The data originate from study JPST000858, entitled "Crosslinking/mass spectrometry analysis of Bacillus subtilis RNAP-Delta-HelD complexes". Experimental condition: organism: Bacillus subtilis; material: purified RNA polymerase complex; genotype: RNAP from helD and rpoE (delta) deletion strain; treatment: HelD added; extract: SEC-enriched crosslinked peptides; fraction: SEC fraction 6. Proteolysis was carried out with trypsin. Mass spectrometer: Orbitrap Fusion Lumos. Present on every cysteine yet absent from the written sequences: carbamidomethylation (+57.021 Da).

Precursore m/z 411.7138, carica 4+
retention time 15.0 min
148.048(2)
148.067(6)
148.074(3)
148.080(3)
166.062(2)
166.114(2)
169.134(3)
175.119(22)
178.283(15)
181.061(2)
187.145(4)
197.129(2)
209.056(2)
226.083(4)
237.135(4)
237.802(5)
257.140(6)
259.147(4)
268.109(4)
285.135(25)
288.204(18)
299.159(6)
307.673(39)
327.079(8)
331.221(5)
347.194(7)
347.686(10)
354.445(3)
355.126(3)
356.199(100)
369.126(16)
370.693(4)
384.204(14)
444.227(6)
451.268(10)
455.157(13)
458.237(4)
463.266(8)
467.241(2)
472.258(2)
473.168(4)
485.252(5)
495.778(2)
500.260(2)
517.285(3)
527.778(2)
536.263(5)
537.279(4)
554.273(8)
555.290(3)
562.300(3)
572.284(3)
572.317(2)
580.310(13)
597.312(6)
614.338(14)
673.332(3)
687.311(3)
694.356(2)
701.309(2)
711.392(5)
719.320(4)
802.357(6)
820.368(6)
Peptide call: FHVTSM(+15.99)TLPPGERR (confidence 99%)
Modified residues: oxidation on M6
Chemical formula: C71H114N22O21S
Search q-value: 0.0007
Residues the ladder does not order: F1-H2, G11-E12
Ions assigned: 166.114 is y2++; 175.119 is y1; 237.135 is internal-HV; 237.802 is y6+++; 257.140 is a2; 259.147 is y4++; 285.135 is b2; 299.159 is y5-NH3++; 307.673 is y5++; 331.221 is y2; 347.194 is y6-H2O++; 347.686 is y6-NH3++; 356.199 is y6++; 384.204 is b3; 463.266 is y8++; 467.241 is b4-H2O; 485.252 is b4; 500.260 is y4-NH3; 517.285 is y4; 527.778 is y9-H2O++; 537.279 is internal-PPGER; 554.273 is b5-H2O; 572.284 is b5; 597.312 is y5-NH3; 614.338 is y5; 701.309 is b6-H2O; 711.392 is y6; 719.320 is b6; 802.357 is b7-H2O; 820.368 is b7